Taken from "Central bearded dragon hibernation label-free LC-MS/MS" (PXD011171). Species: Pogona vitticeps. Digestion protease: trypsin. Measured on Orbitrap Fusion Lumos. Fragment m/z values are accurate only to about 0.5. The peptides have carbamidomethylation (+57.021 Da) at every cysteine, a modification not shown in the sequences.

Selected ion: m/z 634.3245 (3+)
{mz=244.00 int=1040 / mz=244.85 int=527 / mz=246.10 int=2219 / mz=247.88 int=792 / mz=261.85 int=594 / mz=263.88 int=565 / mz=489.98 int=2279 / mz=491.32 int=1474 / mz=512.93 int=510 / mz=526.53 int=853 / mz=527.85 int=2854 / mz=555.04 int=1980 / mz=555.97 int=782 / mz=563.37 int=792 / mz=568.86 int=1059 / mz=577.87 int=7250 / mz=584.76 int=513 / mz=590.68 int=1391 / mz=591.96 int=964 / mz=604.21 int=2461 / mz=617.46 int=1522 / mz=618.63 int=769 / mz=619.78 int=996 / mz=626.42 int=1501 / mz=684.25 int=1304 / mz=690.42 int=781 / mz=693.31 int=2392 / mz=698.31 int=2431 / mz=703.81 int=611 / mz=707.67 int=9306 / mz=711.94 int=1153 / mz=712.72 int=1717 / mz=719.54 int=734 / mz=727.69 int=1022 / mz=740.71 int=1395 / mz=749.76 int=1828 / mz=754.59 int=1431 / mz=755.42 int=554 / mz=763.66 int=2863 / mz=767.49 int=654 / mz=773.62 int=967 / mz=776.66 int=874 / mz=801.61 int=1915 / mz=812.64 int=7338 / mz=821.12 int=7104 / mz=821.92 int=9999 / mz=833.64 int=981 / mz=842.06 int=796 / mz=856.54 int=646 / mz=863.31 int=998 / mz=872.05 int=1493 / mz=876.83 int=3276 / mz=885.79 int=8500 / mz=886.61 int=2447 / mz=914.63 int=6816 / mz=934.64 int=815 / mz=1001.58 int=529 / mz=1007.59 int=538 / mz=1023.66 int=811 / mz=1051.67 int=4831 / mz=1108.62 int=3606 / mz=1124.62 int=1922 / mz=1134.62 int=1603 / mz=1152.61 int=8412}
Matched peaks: 693.31 -> y12++ | 842.06 -> y15++ +AAR | 801.61 -> b8 | 914.63 -> b9 +I | 1051.67 -> b10 +H | 526.53 -> b10++ | 1152.61 -> b11 +T | 763.66 -> b14++ +PYL | 821.12 -> b15++ +D | 885.79 -> b16++ +E | 754.59 -> b14-H2O++ | 876.83 -> b16-H2O++
Candidate: SMAARGNLIHTPYLDEL, 99%
Formula: C83H133N23O26S; Cleavages seen: 9 of 16; Observed mass: 1899.952 Da